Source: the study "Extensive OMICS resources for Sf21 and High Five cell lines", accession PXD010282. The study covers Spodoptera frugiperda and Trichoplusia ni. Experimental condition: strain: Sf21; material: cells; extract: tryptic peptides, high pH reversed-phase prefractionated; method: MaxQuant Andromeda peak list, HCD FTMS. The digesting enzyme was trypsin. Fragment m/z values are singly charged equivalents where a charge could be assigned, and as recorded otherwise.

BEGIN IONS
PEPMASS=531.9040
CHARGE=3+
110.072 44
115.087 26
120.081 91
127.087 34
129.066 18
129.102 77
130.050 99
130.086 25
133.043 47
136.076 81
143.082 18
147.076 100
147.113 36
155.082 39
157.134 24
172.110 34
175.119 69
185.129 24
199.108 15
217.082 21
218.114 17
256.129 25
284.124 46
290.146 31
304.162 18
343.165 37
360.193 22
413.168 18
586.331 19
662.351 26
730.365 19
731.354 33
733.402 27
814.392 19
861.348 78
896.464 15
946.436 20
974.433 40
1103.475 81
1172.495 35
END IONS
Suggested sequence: AAAEHHEDLEC[Carbamidomethyl]LAQ - high
PTMs: carbamidomethylation on C11 | Elemental formula: C65H100N20O25S | Monoisotopic mass: 1592.6889 Da | Backbone bonds with an ion: 7 of 13 | Precursor neutral mass: 1592.690 Da | Peptide ends: one end was not made by the enzyme | Order not shown by the fragments: A3-E4, H5-D8, C11-L12
Peak labels: 147.076 = y1 | 130.050 = y1-NH3 | 1103.475 = b10 | 861.348 = b8 | 133.043 = Imm-C(cam) | 110.072 = Imm-H | 974.433 = b9 | 343.165 = b4 | 115.087 = a2 | 946.436 = a9 | 129.066 = y1-H2O | 143.082 = b2 | 218.114 = y2